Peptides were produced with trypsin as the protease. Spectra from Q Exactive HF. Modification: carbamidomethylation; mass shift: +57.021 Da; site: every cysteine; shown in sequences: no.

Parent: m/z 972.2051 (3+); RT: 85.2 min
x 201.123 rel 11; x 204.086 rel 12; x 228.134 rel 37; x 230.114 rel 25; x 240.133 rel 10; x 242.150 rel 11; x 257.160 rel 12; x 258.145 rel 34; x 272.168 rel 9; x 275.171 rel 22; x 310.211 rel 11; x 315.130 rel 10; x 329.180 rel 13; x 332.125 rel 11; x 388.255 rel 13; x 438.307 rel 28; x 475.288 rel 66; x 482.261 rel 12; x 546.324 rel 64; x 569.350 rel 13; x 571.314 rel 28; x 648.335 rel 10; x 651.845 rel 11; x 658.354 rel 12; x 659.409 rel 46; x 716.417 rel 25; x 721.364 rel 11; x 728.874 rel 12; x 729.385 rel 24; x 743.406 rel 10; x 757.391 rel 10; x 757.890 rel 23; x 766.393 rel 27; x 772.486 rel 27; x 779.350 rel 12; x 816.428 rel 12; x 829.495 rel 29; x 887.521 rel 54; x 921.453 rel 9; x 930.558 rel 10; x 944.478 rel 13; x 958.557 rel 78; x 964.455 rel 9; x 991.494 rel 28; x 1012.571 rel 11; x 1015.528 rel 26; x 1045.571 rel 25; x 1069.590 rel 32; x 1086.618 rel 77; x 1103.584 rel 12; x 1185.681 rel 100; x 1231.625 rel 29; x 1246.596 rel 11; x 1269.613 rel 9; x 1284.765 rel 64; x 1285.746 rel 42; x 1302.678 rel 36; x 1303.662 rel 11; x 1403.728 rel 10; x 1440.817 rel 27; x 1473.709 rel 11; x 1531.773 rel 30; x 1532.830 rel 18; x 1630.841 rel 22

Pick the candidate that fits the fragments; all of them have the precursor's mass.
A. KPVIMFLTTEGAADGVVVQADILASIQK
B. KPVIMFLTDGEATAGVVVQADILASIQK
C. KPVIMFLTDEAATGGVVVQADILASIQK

Answer: B
b and y ions matched: 20 for A, 25 for B and 21 for C.

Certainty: 0.99
What each peak is:
201.123 int SI
228.134 int VQ
230.114 int TAG
242.150 int IQ
257.160 y2-18
258.145 y2-17
275.171 y2
310.211 int PVI
315.130 int QAD
329.180 int SIQ
388.255 y3
438.307 b4
475.288 y4
546.324 y5
569.350 b5
651.845 b12^2+
659.409 y6
716.417 b6
728.874 b14-18^2+
729.385 b14-17^2+
757.391 b15-18^2+
757.890 b15-17^2+
766.393 b15^2+
772.486 y7
829.495 b7
887.521 y8
930.558 b8
958.557 y9
1045.571 b9
1069.590 y10-17
1086.618 y10
1185.681 y11
1231.625 b11
1284.765 y12
1302.678 b12
1403.728 b13
1440.817 y14
1531.773 b15
1630.841 b16